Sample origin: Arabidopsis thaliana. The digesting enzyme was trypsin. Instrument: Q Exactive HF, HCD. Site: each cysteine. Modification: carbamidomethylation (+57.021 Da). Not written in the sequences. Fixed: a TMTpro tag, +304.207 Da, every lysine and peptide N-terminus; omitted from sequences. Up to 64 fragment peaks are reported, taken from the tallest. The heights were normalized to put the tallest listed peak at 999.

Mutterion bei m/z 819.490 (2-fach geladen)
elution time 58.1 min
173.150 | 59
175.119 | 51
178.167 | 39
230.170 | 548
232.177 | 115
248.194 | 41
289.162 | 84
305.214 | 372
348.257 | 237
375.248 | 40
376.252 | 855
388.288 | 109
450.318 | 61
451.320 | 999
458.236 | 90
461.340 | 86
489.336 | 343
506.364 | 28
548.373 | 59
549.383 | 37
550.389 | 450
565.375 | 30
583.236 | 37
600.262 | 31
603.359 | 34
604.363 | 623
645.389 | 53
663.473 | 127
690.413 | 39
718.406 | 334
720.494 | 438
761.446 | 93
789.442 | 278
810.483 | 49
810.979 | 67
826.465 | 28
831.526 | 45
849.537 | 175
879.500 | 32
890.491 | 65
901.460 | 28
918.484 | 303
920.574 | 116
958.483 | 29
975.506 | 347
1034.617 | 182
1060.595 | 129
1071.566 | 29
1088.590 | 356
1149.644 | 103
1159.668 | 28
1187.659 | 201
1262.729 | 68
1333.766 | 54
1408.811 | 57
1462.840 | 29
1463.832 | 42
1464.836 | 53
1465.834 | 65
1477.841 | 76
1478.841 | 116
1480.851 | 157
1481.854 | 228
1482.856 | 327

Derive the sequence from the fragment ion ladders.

The neutral mass calculated from the precursor m/z 819.490 and charge 2+ is 1636.965 Da.

y ions: C-terminus first, starting mass water plus a proton (19.018):
y1 451.320: +432.302 = K(+304.21)
y2 550.389: +99.069 = V
y3 663.473: +113.084 = L/I
y4 720.494: +57.021 = G
y5 849.537: +129.043 = E
y6 920.574: +71.037 = A
y7 1034.617: +114.043 = N
y8 1149.644: +115.027 = D
y9 1262.729: +113.085 = L/I
Last y -> MH+ (whole peptide): 375.24 = A with the terminal +304.21

With a proton (1.007) as the starting point, the b ladder from the N-terminus reads:
b1 376.252: +375.245 = A with the terminal +304.21
b2 489.336: +113.084 = L/I
b3 604.363: +115.027 = D
b4 718.406: +114.043 = N
b5 789.442: +71.036 = A
b6 918.484: +129.042 = E
b7 975.506: +57.022 = G
b8 1088.590: +113.084 = L/I
b9 1187.659: +99.069 = V
Delta (MH+ - H2O - last b): 432.30 = K(+304.21)

The sequence assigned to this spectrum is AIDNAEGLVK, and its computed mass is 1636.965 Da. Caveat: nothing in these steps tells L from I.

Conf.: firm
Fragment annotation:
451.320,y1 +K
550.389,y2 +V
663.473,y3 +L
720.494,y4 +G
849.537,y5 +E
920.574,y6 +A
1034.617,y7 +N
1149.644,y8 +D
1262.729,y9 +I
376.252,b1 +A
489.336,b2 +I
604.363,b3 +D
718.406,b4 +N
789.442,b5 +A
918.484,b6 +E
975.506,b7 +G
1088.590,b8 +L
1187.659,b9 +V
831.526,y5-18
901.460,b6-17
958.483,b7-17
1071.566,b8-17
348.257,a1
461.340,a2
690.413,a4
761.446,a5
890.491,a6
1060.595,a8
1159.668,a9
810.483,parent-18^2
810.979,parent-17^2
305.214,intact tag